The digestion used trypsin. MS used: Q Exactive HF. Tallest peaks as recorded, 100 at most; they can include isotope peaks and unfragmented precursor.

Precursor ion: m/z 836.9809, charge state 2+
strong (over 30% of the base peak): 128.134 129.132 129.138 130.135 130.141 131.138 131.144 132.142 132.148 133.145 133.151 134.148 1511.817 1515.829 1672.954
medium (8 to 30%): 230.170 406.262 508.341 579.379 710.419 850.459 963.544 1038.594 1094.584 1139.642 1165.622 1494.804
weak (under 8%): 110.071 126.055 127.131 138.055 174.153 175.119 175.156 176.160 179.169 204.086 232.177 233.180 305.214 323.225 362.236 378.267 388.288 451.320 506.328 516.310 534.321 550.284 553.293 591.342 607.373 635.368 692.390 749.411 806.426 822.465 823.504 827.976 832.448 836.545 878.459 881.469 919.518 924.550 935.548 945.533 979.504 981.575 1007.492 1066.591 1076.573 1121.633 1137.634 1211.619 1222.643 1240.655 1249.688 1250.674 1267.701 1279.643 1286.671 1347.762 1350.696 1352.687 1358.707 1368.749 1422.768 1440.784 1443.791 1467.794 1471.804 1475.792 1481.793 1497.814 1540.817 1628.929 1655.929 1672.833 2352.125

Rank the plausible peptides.
(tmtpro)-TQTGGTIMAGK(tmtpro)
Estimated confidence: 0.99
Other contenders: none found

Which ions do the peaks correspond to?
127.131 = reporter, 128.134 = reporter, 129.132 = reporter, 129.138 = reporter, 130.135 = reporter, 130.141 = reporter, 131.138 = reporter, 131.144 = reporter, 132.142 = reporter, 132.148 = reporter, 133.145 = reporter, 133.151 = reporter, 134.148 = reporter, 305.214 = cleaved tag, 378.267 = a1, 406.262 = b1, 451.320 = y1, 506.328 = a2, 508.341 = y2, 516.310 = b2-18, 534.321 = b2, 579.379 = y3, 607.373 = a3, 635.368 = b3, 692.390 = b4, 710.419 = y4, 749.411 = b5, 822.465 = a6, 823.504 = y5, 827.976 = precursor-18^2, 832.448 = b6-18, 850.459 = b6, 924.550 = y6, 935.548 = a7, 945.533 = b7-18, 963.544 = b7, 981.575 = y7, 1038.594 = y8, 1066.591 = a8, 1076.573 = b8-18, 1094.584 = b8, 1121.633 = y9-18, 1139.642 = y9, 1165.622 = b9, 1222.643 = b10, 1249.688 = y10-18, 1250.674 = y10-17, 1267.701 = y10, 1672.954 = precursor

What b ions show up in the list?
b1, b2, b3, b4, b5, b6, b7, b8, b9 and b10.

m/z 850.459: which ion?
m/z 850.459 is labelled b6, which refers to the first 6 residues (TQTGGT), charge 1+.

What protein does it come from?
Histone deacetylase 11 (Hdac11, A0ABK0KYX2), residues 205 to 215.

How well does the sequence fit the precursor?
Theoretical m/z = 836.9810, thus error = -0.1 ppm.